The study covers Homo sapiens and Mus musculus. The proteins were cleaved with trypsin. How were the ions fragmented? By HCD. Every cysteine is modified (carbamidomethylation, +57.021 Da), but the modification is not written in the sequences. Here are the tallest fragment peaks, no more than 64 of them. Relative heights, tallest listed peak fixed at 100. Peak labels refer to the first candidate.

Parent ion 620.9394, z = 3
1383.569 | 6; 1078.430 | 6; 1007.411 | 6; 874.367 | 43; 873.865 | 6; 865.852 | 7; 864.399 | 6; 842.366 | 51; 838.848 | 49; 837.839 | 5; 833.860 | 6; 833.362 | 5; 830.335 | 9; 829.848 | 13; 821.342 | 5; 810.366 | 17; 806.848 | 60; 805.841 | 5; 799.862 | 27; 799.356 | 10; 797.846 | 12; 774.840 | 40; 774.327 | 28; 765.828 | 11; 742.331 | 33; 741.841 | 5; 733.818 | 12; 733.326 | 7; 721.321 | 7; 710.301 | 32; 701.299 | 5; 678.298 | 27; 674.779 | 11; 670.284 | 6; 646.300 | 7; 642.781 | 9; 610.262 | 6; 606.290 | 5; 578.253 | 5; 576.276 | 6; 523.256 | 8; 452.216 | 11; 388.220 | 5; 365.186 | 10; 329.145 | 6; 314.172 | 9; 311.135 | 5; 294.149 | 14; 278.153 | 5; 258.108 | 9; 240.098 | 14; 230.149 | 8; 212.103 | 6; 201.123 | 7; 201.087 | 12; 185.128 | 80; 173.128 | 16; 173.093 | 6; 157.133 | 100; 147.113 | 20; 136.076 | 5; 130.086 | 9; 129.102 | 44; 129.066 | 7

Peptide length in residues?
16 residues in total.

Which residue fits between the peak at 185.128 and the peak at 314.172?
Gap 129.044: glutamate (E), residue mass 129.043.

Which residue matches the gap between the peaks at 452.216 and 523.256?
The match is alanine (A): gap 71.040, residue mass 71.037.

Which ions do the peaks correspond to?
129.102 [y1-H2O], 130.086 [y1-NH3], 136.076 [Y immonium], 147.113 [y1], 157.133 [a2], 173.093 [internal-AE-CO], 185.128 [b2], 201.087 [internal-AE], 230.149 [y2-CH4SO], 240.098 [internal-EQ-H2O], 258.108 [internal-EQ], 294.149 [y2], 311.135 [internal-AEQ-H2O], 314.172 [b3], 329.145 [internal-AEQ], 365.186 [y3], 388.220 [y4-CH4SO], 452.216 [y4], 523.256 [y5], 606.290 [y6-CH4SO], 610.262 [y10++], 642.781 [y11-CH4SO++], 670.284 [y6], 674.779 [y11++], 678.298 [y12-CH4SO++], 701.299 [y12-H2O++], 710.301 [y12++], 721.321 [y7-CH4SO], 742.331 [y13-CH4SO++], 774.327 [y13++], 806.848 [y14-CH4SO++], 829.848 [y14-H2O++], 830.335 [y14-NH3++], 838.848 [y14++], 842.366 [y15-CH4SO++], 865.852 [y15-NH3++], 874.367 [y15++]

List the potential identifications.
LAEQAERYDDM(+15.99)ASAM(+15.99)K (99%)

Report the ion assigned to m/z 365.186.
The ion y3 gives the peak at m/z 365.186; it corresponds to the last 3 residues (AMK), charge 1+.

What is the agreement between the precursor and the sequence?
The theoretical m/z is 620.9416, which gives an error of -3.5 ppm.